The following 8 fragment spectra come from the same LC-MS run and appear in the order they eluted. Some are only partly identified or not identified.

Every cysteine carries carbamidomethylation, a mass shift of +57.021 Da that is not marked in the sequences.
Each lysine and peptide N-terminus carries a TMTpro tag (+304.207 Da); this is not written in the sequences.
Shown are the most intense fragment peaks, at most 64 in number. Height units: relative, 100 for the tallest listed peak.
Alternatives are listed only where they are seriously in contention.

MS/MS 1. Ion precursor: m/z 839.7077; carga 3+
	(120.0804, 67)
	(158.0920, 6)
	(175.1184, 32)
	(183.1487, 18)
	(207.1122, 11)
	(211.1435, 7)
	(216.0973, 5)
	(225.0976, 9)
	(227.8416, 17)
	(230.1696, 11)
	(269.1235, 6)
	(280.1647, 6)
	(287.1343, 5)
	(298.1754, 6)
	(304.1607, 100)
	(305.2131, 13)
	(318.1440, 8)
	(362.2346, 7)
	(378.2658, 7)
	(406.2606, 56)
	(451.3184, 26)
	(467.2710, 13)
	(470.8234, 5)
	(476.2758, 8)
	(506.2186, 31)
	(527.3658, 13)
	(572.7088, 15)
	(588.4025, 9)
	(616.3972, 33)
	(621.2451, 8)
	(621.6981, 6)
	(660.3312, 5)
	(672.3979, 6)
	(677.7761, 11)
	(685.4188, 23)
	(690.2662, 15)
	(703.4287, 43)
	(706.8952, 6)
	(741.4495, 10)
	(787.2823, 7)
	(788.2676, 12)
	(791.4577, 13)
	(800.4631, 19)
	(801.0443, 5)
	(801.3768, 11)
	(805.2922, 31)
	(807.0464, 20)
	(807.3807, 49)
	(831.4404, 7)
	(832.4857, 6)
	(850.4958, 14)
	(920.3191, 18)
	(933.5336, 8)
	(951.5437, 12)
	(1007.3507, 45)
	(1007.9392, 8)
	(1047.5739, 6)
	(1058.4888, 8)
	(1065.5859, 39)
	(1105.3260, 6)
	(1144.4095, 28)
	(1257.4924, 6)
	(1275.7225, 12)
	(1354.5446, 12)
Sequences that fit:
#1 TPLSFTNPLHSDDS[+79.9663]DSDER [0.99]
Mods: phosphorylation on S14
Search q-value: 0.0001
Taxon: Homo sapiens
Annotated peaks: {"120.0804": "F immonium", "158.0920": "y(1)-NH3", "175.1184": "y(1)", "183.1487": "internal PL-CO", "211.1435": "internal PL", "216.0973": "internal TN", "225.0976": "internal HS", "280.1647": "internal PLS-H2O", "287.1343": "y(2)-NH3", "298.1754": "internal PLS", "304.1607": "y(2)", "305.2131": "tag ion", "378.2658": "a(1)", "406.2606": "b(1)", "506.2186": "y(4)", "572.7088": "y(10)-H3PO4 2+", "588.4025": "a(3)", "616.3972": "b(3)", "621.2451": "y(5)", "621.6981": "y(10) 2+", "660.3312": "internal PLSFTN", "677.7761": "y(12)-H3PO4 2+", "685.4188": "b(4)-H2O", "690.2662": "y(6)-H3PO4", "703.4287": "b(4)", "706.8952": "b(10) 2+", "805.2922": "y(7)-H3PO4", "807.0464": "parent-H3PO4 3+", "807.3807": "parent-H3PO4 3+ isotope", "832.4857": "b(5)-H2O", "850.4958": "b(5)", "920.3191": "y(8)-H3PO4", "933.5336": "b(6)-H2O", "951.5437": "b(6)", "1007.3507": "y(9)-H3PO4", "1047.5739": "b(7)-H2O", "1058.4888": "b(17)-H3PO4 2+", "1065.5859": "b(7)", "1105.3260": "y(9)", "1144.4095": "y(10)-H3PO4", "1257.4924": "y(11)-H3PO4", "1275.7225": "b(9)", "1354.5446": "y(12)-H3PO4"}

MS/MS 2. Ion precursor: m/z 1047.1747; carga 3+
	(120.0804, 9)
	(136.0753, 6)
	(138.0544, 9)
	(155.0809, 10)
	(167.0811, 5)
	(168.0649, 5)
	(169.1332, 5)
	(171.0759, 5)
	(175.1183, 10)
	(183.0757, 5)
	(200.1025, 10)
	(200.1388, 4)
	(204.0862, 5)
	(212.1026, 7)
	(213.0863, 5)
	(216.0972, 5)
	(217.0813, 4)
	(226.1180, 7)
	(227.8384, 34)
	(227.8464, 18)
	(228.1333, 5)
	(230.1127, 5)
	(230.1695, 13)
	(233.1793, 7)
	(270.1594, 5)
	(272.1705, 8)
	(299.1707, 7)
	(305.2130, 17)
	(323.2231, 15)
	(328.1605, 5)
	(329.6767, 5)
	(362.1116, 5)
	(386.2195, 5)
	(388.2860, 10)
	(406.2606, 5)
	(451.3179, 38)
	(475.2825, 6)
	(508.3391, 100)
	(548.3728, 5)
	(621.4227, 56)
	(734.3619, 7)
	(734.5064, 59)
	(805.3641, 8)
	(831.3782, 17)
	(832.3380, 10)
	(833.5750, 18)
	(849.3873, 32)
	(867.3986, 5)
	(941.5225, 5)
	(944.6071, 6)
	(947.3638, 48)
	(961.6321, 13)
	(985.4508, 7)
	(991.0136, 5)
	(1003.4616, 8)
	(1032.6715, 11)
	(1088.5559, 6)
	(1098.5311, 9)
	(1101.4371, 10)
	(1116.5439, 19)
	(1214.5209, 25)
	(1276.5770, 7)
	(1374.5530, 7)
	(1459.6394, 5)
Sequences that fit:
#1 TS[+79.9663]GSDDPGICSNTDSTQAQVLLGK [0.60]
#2 TSGS[+79.9663]DDPGICSNTDSTQAQVLLGK [0.35]
Taxon: Homo sapiens
Annotated peaks for the leading candidate: {"155.0809": "internal PG", "200.1025": "internal QA", "200.1388": "internal QV-CO", "212.1026": "internal TQ-H2O", "213.0863": "internal DP", "216.0972": "internal NT", "217.0813": "internal TD", "228.1333": "internal QV", "230.1127": "internal TQ", "299.1707": "internal AQV", "305.2130": "tag ion", "328.1605": "internal QAQ", "362.1116": "internal CSN", "406.2606": "b(1)", "451.3179": "y(1)", "475.2825": "b(2)-H3PO4", "508.3391": "y(2)", "621.4227": "y(3)", "734.3619": "b(5)-H3PO4", "734.5064": "y(4)", "832.3380": "b(5)", "833.5750": "y(5)", "849.3873": "b(6)-H3PO4", "944.6071": "y(6)-NH3", "947.3638": "b(6)", "961.6321": "y(6)", "1003.4616": "b(8)-H3PO4", "1032.6715": "y(7)", "1088.5559": "y(18)-NH3 2+", "1101.4371": "b(8)", "1116.5439": "b(9)-H3PO4", "1214.5209": "b(9)", "1276.5770": "b(10)-H3PO4", "1374.5530": "b(10)"}

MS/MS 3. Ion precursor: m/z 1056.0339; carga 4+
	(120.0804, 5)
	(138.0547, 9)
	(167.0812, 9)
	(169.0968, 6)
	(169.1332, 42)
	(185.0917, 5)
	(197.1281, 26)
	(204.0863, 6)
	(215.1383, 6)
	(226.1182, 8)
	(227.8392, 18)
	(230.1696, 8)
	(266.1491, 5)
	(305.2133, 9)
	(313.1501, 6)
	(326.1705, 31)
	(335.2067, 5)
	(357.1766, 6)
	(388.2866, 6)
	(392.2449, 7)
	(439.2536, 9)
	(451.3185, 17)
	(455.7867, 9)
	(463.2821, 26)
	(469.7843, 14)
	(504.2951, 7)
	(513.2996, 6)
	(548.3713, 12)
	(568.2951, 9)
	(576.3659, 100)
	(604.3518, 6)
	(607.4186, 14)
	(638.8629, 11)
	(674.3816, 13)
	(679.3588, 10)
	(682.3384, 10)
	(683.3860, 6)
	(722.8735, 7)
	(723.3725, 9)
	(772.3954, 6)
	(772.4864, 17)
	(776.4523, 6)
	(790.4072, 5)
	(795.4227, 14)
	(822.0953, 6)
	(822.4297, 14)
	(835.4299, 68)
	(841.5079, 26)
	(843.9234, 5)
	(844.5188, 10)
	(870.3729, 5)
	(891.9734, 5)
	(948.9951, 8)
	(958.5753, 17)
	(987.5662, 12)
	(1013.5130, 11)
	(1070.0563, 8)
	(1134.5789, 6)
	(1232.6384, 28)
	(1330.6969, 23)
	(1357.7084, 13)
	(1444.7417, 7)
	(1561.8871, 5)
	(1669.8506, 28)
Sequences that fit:
#1 SALPVS[+79.9663]PSIS[+79.9663]SAPVPVEIENLPQSPGTDQHDRK [0.50]
#2 SALPVS[+79.9663]PSISS[+79.9663]APVPVEIENLPQSPGTDQHDRK [0.40]
#3 SALPVS[+79.9663]PS[+79.9663]ISSAPVPVEIENLPQSPGTDQHDRK [0.05]
Taxon: Homo sapiens
Annotated peaks for the leading candidate: {"167.0812": "internal PS-H2O", "169.0968": "internal AP", "169.1332": "internal PV-CO", "185.0917": "internal PS", "197.1281": "internal PV", "226.1182": "internal PQ", "305.2133": "tag ion", "313.1501": "internal PQS", "326.1705": "internal PVE", "357.1766": "internal IEN", "392.2449": "b(1)", "439.2536": "internal PVEI", "451.3185": "y(1)", "463.2821": "b(2)", "548.3713": "a(3)", "568.2951": "internal PVEIE", "576.3659": "b(3)", "607.4186": "y(2)", "679.3588": "y(9) 2+", "682.3384": "internal PVEIEN", "722.8735": "y(10) 2+", "723.3725": "y(10) 2+ isotope", "772.4864": "b(5)", "822.0953": "y(19) 3+", "822.4297": "y(19) 3+ isotope", "835.4299": "y(12) 2+", "841.5079": "b(6)-H3PO4", "891.9734": "y(13) 2+", "948.9951": "y(14) 2+", "987.5662": "y(5)", "1013.5130": "y(15) 2+", "1070.0563": "y(16) 2+", "1134.5789": "y(17) 2+", "1232.6384": "y(19) 2+", "1330.6969": "y(21) 2+", "1357.7084": "y(9)", "1444.7417": "y(10)", "1669.8506": "y(12)"}

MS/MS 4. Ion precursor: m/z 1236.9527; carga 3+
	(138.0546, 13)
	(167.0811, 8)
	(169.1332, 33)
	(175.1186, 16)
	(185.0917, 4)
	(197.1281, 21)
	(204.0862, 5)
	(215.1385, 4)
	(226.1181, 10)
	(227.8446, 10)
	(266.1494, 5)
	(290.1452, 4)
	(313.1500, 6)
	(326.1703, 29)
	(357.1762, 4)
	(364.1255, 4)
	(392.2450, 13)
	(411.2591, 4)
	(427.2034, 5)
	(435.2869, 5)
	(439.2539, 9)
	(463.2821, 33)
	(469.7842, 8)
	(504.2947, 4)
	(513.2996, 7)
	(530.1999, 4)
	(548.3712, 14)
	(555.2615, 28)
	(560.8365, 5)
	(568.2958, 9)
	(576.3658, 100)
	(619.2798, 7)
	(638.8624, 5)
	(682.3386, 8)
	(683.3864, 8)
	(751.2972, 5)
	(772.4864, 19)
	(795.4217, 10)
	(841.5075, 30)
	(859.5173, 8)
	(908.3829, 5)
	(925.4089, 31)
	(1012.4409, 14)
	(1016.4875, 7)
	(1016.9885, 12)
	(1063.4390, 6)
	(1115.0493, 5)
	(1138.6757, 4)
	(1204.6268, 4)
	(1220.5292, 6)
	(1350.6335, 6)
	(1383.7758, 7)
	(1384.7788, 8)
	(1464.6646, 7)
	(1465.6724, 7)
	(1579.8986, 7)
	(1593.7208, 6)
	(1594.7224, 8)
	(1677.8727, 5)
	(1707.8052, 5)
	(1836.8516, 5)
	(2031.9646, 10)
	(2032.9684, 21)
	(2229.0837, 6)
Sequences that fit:
#1 SALPVSPS[+79.9663]ISSAPVPVEIENLPQSPGTDQHDR [0.55]
#2 SALPVS[+79.9663]PSISSAPVPVEIENLPQSPGTDQHDR [0.35]
Taxon: Homo sapiens
Annotated peaks for the leading candidate: {"167.0811": "internal SP-H2O", "169.1332": "internal PV-CO", "175.1186": "y(1)", "185.0917": "internal SP", "197.1281": "internal PV", "226.1181": "internal PQ", "290.1452": "y(2)", "313.1500": "internal PQS", "326.1703": "internal PVE", "357.1762": "internal IEN", "392.2450": "b(1)", "427.2034": "y(3)", "435.2869": "a(2)", "439.2539": "internal PVEI", "463.2821": "b(2)", "548.3712": "a(3)", "555.2615": "y(4)", "568.2958": "internal PVEIE", "576.3658": "b(3)", "619.2798": "y(11) 2+", "682.3386": "internal PVEIEN", "772.4864": "b(5)", "841.5075": "b(6)-H2O", "859.5173": "b(6)", "908.3829": "y(8)-NH3", "925.4089": "y(8)", "1012.4409": "y(9)", "1016.4875": "y(18) 2+", "1016.9885": "y(18) 2+ isotope", "1138.6757": "b(9)-H3PO4", "1220.5292": "y(11)-NH3", "1350.6335": "y(12)", "1383.7758": "b(12)-H3PO4", "1384.7788": "b(12)-H3PO4 isotope", "1464.6646": "y(13)", "1465.6724": "y(13) isotope", "1579.8986": "b(14)-H3PO4", "1593.7208": "y(14)", "1594.7224": "y(14) isotope", "1677.8727": "b(14)", "2031.9646": "y(18)", "2032.9684": "y(18) isotope"}

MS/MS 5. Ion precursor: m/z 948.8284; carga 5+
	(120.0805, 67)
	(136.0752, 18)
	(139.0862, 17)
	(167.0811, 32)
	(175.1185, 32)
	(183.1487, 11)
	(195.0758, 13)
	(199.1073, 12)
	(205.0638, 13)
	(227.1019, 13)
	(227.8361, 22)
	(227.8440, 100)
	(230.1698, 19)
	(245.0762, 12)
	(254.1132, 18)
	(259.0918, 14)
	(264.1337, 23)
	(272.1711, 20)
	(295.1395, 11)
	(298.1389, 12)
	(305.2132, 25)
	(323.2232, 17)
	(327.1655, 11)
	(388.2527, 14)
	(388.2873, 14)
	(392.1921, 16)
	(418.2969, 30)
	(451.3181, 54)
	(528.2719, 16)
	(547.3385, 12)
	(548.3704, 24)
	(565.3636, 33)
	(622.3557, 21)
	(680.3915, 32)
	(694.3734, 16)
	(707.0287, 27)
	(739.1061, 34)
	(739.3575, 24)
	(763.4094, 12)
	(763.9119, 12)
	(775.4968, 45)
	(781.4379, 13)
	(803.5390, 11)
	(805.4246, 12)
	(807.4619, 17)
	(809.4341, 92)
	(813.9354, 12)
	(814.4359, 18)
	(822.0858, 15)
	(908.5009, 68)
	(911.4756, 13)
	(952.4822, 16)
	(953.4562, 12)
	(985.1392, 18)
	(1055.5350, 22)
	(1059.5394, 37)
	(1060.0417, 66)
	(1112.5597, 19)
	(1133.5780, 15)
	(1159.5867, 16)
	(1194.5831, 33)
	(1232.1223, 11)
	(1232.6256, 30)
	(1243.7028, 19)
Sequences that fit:
#1 IFDEVM[+15.9949]GCFSDS[+79.9663]PPQS[+79.9663]PTFPEAGHTSLYDEDKVPR [0.55]
#2 IFDEVM[+15.9949]GCFS[+79.9663]DS[+79.9663]PPQSPTFPEAGHTSLYDEDKVPR [0.20]
#3 IFDEVM[+15.9949]GCFS[+79.9663]DSPPQS[+79.9663]PTFPEAGHTSLYDEDKVPR [0.15]
Taxon: Homo sapiens
Annotated peaks for the leading candidate: {"120.0805": "F immonium", "136.0752": "Y immonium", "175.1185": "y(1)", "272.1711": "y(2)", "298.1389": "internal PEA", "305.2132": "tag ion", "418.2969": "b(1)", "565.3636": "b(2)", "680.3915": "b(3)", "763.4094": "y(10) 2+", "763.9119": "y(10) 2+ isotope", "781.4379": "a(4)", "803.5390": "y(4)", "805.4246": "y(11)-NH3 2+", "809.4341": "b(4)", "813.9354": "y(11) 2+", "814.4359": "y(11) 2+ isotope", "908.5009": "b(5)", "1055.5350": "b(6)", "1059.5394": "y(16) 2+", "1060.0417": "y(16) 2+ isotope", "1112.5597": "b(7)", "1232.1223": "y(19) 2+", "1232.6256": "y(19) 2+ isotope"}

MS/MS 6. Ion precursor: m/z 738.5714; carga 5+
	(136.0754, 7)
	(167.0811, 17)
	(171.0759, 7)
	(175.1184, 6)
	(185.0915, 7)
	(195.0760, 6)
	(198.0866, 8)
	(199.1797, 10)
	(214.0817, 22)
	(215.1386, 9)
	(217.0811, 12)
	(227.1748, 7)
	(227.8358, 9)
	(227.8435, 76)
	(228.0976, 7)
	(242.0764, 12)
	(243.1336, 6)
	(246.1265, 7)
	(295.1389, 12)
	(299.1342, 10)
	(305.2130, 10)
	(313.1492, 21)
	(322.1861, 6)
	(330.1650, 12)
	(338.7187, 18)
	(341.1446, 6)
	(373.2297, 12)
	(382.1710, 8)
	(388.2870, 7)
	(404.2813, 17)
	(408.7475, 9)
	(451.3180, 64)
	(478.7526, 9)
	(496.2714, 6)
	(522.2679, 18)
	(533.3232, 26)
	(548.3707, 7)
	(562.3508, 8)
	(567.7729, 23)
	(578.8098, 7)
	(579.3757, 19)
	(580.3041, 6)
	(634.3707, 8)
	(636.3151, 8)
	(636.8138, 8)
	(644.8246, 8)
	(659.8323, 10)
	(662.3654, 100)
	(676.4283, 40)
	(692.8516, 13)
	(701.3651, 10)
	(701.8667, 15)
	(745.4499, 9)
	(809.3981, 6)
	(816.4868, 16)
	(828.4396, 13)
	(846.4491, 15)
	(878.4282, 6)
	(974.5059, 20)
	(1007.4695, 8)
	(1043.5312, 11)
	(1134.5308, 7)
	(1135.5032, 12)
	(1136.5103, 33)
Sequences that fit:
#1 VEEPSQCLASGTAISELIIEDNNAS[+79.9663]PQK [0.99]
Mods: phosphorylation on S25
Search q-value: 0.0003
Taxon: Homo sapiens
Annotated peaks: {"167.0811": "internal PS-H2O", "185.0915": "internal PS", "199.1797": "internal LI-CO", "215.1386": "internal EL-CO", "217.0811": "internal SE", "227.1748": "internal LI", "243.1336": "internal EL", "295.1389": "internal PSQ-H2O", "305.2130": "tag ion", "313.1492": "internal PSQ", "330.1650": "internal ISE", "338.7187": "y(3) 2+", "373.2297": "y(4)-H3PO4 2+", "404.2813": "b(1)", "408.7475": "y(5)-H3PO4 2+", "451.3180": "y(1)", "533.3232": "b(2)", "562.3508": "y(2)-NH3", "579.3757": "y(2)", "580.3041": "y(8)-H3PO4 2+", "634.3707": "a(3)", "644.8246": "y(9)-H3PO4 2+", "662.3654": "b(3)", "676.4283": "y(3)", "701.3651": "y(10)-H3PO4 2+", "701.8667": "y(10)-H3PO4 2+ isotope", "745.4499": "y(4)-H3PO4", "816.4868": "y(5)-H3PO4", "828.4396": "b(5)-H2O", "846.4491": "b(5)", "974.5059": "b(6)", "1134.5308": "b(7)"}

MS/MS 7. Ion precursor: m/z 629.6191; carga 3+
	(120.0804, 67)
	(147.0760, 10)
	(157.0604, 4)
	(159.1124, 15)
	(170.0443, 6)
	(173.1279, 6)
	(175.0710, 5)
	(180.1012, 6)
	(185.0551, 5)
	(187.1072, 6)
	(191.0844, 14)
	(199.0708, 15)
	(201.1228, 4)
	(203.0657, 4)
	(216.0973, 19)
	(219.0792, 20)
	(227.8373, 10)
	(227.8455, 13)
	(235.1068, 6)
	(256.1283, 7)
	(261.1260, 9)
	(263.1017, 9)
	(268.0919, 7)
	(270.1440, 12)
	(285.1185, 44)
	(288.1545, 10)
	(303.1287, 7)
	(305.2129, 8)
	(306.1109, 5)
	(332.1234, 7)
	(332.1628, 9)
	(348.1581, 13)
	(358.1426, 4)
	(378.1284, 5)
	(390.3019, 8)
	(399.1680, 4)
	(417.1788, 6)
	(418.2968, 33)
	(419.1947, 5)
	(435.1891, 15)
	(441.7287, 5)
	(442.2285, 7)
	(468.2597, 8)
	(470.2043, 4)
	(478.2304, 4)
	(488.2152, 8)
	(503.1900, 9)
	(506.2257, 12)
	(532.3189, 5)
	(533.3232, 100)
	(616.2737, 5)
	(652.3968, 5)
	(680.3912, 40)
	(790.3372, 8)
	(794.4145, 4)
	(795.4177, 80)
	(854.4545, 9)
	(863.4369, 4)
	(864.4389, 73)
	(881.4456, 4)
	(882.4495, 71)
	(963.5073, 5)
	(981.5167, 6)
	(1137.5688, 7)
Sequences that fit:
#1 IDFDSVSSIM[+15.9949]ASS[+79.9663]Q [0.65]
#2 IDFDSVSSIM[+15.9949]AS[+79.9663]SQ [0.15]
#3 IDFDSVS[+79.9663]SIM[+15.9949]ASSQ [0.10]
#4 IDFDSVSS[+79.9663]IM[+15.9949]ASSQ [0.10]
Taxon: Homo sapiens
Annotated peaks for the leading candidate: {"120.0804": "F immonium", "147.0760": "y(1)", "157.0604": "internal SS-H2O", "159.1124": "internal SV-CO", "173.1279": "internal SI-CO", "175.0710": "internal SS", "185.0551": "internal DS-H2O", "187.1072": "internal SV", "191.0844": "internal M[+15.9949]A-CO", "201.1228": "internal SI", "203.0657": "internal DS", "216.0973": "y(2)-H3PO4", "219.0792": "internal M[+15.9949]A", "235.1068": "internal DF-CO", "261.1260": "internal IM[+15.9949]", "263.1017": "internal DF", "270.1440": "internal SSI-H2O", "288.1545": "internal SSI", "303.1287": "y(3)-H3PO4", "305.2129": "tag ion", "306.1109": "internal M[+15.9949]AS", "332.1628": "internal IM[+15.9949]A", "348.1581": "internal SIM[+15.9949]", "378.1284": "internal DFD", "390.3019": "a(1)", "418.2968": "b(1)", "419.1947": "internal SIM[+15.9949]A", "435.1891": "internal SSIM[+15.9949]", "533.3232": "b(2)", "652.3968": "a(3)", "680.3912": "b(3)", "795.4177": "b(4)", "854.4545": "a(5)", "864.4389": "b(5)-H2O", "882.4495": "b(5)", "963.5073": "b(6)-H2O", "981.5167": "b(6)", "1137.5688": "b(8)-H2O"}

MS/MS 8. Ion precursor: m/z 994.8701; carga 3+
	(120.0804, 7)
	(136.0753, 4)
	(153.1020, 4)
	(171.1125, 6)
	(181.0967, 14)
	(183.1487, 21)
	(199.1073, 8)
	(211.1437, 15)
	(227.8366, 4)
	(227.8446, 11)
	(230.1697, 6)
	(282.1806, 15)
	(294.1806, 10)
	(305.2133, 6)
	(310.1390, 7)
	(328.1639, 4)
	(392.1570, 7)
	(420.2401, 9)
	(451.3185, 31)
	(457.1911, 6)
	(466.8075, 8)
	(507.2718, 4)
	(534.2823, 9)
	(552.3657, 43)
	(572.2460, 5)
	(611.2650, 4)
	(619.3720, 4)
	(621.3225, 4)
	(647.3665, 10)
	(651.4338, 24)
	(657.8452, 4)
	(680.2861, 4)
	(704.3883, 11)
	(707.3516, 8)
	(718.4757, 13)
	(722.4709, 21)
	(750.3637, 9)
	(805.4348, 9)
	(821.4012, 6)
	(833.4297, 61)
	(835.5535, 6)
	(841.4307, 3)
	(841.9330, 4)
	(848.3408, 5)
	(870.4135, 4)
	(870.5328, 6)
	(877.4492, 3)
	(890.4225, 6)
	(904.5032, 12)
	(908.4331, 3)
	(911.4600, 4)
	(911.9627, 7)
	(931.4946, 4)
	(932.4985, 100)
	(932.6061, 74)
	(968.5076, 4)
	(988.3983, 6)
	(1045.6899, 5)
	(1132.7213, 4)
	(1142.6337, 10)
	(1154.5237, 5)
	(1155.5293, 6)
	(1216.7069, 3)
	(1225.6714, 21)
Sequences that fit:
#1 DNLGEVPLT[+79.9663]PTEEASLPLAVTK [0.90]
#2 DNLGEVPLTPT[+79.9663]EEASLPLAVTK [0.05]
Mods: phosphorylation on T9
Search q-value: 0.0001
Taxon: Homo sapiens
Annotated peaks for the leading candidate: {"171.1125": "internal LG", "181.0967": "internal PT-H2O", "183.1487": "internal PL-CO", "199.1073": "internal PT", "211.1437": "internal PL", "282.1806": "internal PLA", "305.2133": "tag ion", "392.1570": "internal PLT[+79.9663]", "420.2401": "b(1)", "451.3185": "y(1)", "457.1911": "internal PTEE", "466.8075": "y(6) 2+", "534.2823": "b(2)", "552.3657": "y(2)", "619.3720": "a(3)", "647.3665": "b(3)", "651.4338": "y(3)", "704.3883": "b(4)", "722.4709": "y(4)", "805.4348": "a(5)", "833.4297": "b(5)", "835.5535": "y(5)", "904.5032": "a(6)", "932.4985": "b(6)", "932.6061": "y(6)", "1045.6899": "y(7)", "1132.7213": "y(8)", "1142.6337": "b(8)", "1225.6714": "b(9)-H3PO4"}

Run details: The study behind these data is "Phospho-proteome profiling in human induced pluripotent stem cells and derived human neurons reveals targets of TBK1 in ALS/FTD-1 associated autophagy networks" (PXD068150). Sampled organism(s): Homo sapiens. Enzyme used for proteolysis: trypsin. Fragmentation was carried out by HCD.